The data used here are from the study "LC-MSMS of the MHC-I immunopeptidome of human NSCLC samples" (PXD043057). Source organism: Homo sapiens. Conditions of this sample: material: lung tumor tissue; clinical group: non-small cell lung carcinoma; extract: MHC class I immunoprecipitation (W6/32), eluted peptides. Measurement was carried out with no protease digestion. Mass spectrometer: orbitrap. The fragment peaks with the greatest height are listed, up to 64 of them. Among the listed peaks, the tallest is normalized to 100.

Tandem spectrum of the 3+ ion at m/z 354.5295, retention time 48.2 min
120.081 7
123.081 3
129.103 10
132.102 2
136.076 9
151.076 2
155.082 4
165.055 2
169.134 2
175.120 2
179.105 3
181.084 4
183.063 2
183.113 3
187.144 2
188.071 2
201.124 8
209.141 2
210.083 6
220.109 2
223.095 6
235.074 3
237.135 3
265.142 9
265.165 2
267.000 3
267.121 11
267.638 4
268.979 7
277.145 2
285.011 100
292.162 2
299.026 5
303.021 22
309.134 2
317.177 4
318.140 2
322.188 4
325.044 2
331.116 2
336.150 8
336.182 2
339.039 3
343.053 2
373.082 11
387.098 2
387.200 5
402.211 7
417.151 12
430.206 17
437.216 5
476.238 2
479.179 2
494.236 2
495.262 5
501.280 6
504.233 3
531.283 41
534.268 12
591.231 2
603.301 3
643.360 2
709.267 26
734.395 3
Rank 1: VEVTGHAHVL
Match probability: 60%
Other candidates: none of these (40%)
Interpreted peaks: y1 (132.102), y6++ (317.177), y7 (734.395), a2 (201.124)